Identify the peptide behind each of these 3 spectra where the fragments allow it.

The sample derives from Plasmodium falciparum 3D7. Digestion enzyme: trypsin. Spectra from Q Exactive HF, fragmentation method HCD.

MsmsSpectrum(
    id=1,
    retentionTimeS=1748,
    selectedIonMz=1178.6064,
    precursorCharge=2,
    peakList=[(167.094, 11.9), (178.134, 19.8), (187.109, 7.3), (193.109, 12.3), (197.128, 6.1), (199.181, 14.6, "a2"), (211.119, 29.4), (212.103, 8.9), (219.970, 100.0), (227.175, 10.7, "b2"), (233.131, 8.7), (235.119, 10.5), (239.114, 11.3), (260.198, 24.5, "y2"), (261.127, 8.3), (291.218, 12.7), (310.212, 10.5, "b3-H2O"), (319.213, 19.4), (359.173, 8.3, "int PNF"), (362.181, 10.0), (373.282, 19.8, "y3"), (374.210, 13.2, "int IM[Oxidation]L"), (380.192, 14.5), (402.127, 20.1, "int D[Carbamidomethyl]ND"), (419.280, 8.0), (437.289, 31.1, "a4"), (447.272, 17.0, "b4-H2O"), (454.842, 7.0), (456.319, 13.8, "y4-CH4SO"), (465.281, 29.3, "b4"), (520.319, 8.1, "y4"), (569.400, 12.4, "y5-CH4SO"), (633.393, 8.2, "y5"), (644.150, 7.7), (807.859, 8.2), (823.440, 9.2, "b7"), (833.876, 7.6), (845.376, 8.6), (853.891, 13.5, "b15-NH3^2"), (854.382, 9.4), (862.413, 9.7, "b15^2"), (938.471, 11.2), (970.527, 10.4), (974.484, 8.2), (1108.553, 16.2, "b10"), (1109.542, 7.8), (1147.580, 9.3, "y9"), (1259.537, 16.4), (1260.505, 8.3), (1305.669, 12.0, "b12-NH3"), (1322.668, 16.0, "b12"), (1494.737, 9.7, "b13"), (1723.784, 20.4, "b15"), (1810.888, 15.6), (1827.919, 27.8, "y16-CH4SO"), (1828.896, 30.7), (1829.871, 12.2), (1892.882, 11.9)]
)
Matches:
1. IITHPNFNGNTLD[Carbamidomethyl]NDIM[Oxidation]LIK (confidence 65%)
2. IITHPNFNGNTLDND[Carbamidomethyl]IM[Oxidation]LIK (confidence 5%)

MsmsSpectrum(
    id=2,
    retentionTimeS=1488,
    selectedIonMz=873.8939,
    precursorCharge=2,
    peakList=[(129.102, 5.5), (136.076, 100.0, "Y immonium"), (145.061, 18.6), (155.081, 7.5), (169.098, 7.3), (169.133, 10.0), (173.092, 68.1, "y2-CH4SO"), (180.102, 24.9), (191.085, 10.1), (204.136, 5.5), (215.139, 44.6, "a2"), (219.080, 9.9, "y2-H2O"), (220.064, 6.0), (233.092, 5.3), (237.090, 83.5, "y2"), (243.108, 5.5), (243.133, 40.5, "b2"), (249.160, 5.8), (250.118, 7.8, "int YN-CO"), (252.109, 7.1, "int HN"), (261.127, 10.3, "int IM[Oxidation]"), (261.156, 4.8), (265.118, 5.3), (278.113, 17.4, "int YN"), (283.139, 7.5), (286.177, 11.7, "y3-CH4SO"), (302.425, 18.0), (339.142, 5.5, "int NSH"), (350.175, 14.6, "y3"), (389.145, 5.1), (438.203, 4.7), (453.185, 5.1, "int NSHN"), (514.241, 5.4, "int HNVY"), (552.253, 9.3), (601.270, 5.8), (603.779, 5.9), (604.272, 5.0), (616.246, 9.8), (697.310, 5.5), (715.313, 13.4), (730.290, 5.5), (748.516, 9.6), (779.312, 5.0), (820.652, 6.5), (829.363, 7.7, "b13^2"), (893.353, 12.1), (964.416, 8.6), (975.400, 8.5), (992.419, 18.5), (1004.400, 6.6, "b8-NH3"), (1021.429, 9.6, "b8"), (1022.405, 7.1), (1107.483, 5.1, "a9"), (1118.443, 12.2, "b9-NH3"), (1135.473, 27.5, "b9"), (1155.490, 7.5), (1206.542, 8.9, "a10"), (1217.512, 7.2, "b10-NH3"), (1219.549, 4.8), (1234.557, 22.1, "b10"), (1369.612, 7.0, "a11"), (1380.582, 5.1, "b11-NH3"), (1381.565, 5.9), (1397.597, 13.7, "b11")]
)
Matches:
1. LEYNYNSHNVYIM[Oxidation]A (confidence 99%)

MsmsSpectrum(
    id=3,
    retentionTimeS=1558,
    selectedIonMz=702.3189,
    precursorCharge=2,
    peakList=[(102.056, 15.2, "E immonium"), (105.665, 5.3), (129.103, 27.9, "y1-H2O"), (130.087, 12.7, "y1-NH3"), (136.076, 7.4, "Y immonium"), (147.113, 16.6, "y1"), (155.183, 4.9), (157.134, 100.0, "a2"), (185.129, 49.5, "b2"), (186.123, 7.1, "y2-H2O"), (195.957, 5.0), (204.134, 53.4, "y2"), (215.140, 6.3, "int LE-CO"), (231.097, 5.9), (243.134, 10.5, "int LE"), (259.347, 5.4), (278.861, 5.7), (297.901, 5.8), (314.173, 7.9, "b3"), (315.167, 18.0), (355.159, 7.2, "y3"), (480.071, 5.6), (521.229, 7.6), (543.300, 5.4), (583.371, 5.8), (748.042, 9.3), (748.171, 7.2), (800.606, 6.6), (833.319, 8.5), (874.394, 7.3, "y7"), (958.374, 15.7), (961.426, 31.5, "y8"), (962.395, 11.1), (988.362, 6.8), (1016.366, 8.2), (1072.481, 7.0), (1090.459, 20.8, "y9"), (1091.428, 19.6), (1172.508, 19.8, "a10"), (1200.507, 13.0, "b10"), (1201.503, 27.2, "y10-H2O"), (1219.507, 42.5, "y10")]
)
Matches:
1. ALEESNYELEGK with a sodium ion in place of a proton (+21.982 Da) (unlocalised) (confidence 90%)